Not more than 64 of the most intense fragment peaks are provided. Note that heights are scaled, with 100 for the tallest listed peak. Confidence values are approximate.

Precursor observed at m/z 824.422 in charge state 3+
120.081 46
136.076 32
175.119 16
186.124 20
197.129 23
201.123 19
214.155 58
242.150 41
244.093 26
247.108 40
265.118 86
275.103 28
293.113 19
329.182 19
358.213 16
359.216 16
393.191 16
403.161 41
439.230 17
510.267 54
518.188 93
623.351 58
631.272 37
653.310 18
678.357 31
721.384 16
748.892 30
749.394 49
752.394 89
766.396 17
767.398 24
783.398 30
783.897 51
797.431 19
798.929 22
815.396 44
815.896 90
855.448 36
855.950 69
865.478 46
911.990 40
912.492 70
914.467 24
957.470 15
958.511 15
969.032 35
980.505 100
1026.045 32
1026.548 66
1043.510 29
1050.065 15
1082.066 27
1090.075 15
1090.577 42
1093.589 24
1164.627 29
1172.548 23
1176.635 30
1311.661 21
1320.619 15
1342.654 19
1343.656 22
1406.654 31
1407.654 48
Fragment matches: 175.119 is y(1) +R | 439.230 is y(3) +TY | 510.267 is y(4) +A | 623.351 is y(5) +I | 752.394 is y(6) +E | 865.478 is y(7) +I | 980.505 is y(8) +D | 1093.589 is y(9) +L | 1164.627 is y(10) +A | 1311.661 is y(11) +M(ox) | 748.892 is y(12)^2 +K(cam) | 855.448 is y(14)^2 +NV | 911.990 is y(15)^2 +L | 1026.045 is y(17)^2 +DL | 1090.075 is y(18)^2 +Q | 293.113 is b(2) +EY | 275.103 is b(2)-H2O | 403.161 is b(3)-H2O | 518.188 is b(4)-H2O | 631.272 is b(5)-H2O | 957.470 is b(8)-H2O | 265.118 is a(2) | 244.093 is internal QD | 136.076 is immonium Y | 749.394 is y(12)^2 isotope | 855.950 is y(14)^2 isotope | 912.492 is y(15)^2 isotope | 1026.548 is y(17)^2 isotope
Proposed sequence: EYQDLLNVK(cam)M(ox)ALDIEIATYR, probable
Mods: carbamidomethylation on K9 and oxidation on M10
Theoretical neutral mass: 2470.2414 Da
Intensity explained: 54%
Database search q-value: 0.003
Protein: Vimentin (VIM, P08670)
Residues: 382-401

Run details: Organism: Homo sapiens. Sample details: material: PBMC-derived macrophages; treatment: untreated; time: 48 h; medium: RPMI-1640 with 5% human serum and M-CSF. Protease for the digest: trypsin. Peptides were fragmented with HCD and the spectra were recorded on Orbitrap Exploris 480.